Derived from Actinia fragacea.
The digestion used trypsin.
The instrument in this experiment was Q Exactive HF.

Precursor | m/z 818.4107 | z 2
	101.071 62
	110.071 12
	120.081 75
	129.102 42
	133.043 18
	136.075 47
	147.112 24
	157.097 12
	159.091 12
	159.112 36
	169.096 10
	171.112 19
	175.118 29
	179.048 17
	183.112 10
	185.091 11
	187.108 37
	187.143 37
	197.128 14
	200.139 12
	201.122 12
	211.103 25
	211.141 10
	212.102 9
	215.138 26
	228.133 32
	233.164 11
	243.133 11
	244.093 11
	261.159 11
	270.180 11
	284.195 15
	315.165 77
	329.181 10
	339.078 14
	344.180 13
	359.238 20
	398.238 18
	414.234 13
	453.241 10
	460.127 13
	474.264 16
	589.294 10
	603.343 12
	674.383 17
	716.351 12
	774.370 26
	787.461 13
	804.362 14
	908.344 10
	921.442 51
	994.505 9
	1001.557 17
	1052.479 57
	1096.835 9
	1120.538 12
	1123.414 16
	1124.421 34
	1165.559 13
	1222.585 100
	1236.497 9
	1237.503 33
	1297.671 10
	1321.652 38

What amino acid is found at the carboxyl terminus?
That is arginine (R).

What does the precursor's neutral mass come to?
Neutral mass: 1634.807 Da; formula: (m/z − 1.00728) × 2.

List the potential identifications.
SVQVGLMFNADDALR
Assignment confidence: very high
Lower-ranked matches: nothing close

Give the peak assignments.
175.12 is y1 | 359.24 is y3 | 474.26 is y4 | 589.29 is y5 | 774.37 is y7 | 921.44 is y8 | 1052.48 is y9 | 1165.56 is y10 | 1222.59 is y11 | 1321.65 is y12 | 187.11 is b2 | 315.17 is b3 | 414.23 is b4 | 716.35 is y13-H2O^2 | 169.10 is b2-H2O | 453.24 is b5-H2O | 159.11 is a2 | 129.10 is int VG-CO | 157.10 is int VG | 171.11 is int GL | 200.14 is int VQ-CO | 228.13 is int VQ | 270.18 is int VGL | 398.24 is int QVGL | 101.07 is imm Q | 120.08 is imm F

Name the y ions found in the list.
y1, y3, y4, y5, y7, y8, y9, y10, y11 and y12.